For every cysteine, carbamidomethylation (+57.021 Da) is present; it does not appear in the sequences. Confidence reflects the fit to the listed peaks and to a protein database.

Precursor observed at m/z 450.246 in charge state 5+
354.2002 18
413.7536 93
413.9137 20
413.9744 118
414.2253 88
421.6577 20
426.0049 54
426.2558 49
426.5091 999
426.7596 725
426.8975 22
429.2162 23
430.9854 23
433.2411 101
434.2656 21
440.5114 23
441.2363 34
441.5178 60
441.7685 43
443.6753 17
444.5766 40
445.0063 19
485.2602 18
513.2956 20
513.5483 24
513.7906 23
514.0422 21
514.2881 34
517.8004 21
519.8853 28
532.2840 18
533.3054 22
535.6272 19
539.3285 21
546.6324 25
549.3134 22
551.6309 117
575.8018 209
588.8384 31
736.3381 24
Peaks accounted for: y7 (736.3381), y10(2+) +AKK (532.2840), y11(2+) +S (575.8018), y12(3+) +K (426.8975), b9(2+) (485.2602), b10(2+) +K (549.3134), b8-NH3(2+) (441.2363)
Candidate peptides:
#1 ARTRLANDAKSAKKGGGDRQF (low, 60%)
Measured neutral mass: 2246.194 Da

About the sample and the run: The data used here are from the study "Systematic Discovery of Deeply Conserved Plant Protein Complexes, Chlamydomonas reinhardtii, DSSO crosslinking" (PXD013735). The sample is from Chlamydomonas reinhardtii. Experimental condition: run type: fraction series; strain: UTEX 90; material: whole-cell native extract; treatment: DSSO crosslinking (0.5 mM, 1 hour); extract: size exclusion chromatography fraction of native extract; fraction: SEC fraction 14. Enzyme used for proteolysis: chymotrypsin. Fragmentation by CID; spectra measured on Orbitrap Fusion Lumos.